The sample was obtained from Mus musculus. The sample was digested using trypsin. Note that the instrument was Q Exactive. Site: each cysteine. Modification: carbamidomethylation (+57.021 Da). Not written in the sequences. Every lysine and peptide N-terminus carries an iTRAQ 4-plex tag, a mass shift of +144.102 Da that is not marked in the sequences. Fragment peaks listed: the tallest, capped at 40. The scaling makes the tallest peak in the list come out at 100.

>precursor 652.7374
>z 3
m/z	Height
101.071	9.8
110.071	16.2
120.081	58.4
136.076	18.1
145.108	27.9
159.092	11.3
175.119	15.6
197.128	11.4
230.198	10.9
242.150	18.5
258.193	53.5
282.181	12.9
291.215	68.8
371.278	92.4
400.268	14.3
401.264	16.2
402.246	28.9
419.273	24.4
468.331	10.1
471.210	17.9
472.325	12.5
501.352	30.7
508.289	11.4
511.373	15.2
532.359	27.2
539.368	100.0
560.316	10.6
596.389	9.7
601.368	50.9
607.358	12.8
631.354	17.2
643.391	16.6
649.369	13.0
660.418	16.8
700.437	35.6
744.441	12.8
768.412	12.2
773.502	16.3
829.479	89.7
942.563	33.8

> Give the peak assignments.
291.215 [y1], 419.273 [y2], 532.359 [y3], 660.418 [y4], 773.502 [y5], 258.193 [b1], 472.325 [b3], 601.368 [b4], 700.437 [b5], 829.479 [b6], 942.563 [b7], 401.264 [y2-18], 402.246 [y2-17], 643.391 [y4-17], 230.198 [a1], 242.150 [internal-LQ], 101.071 [Imm-Q], 145.108 [intact tag]

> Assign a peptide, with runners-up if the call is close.
LTLEVELLQLQIQK
Match confidence: very high, 98%
Other candidates: -

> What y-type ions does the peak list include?
y1, y2, y3, y4 and y5.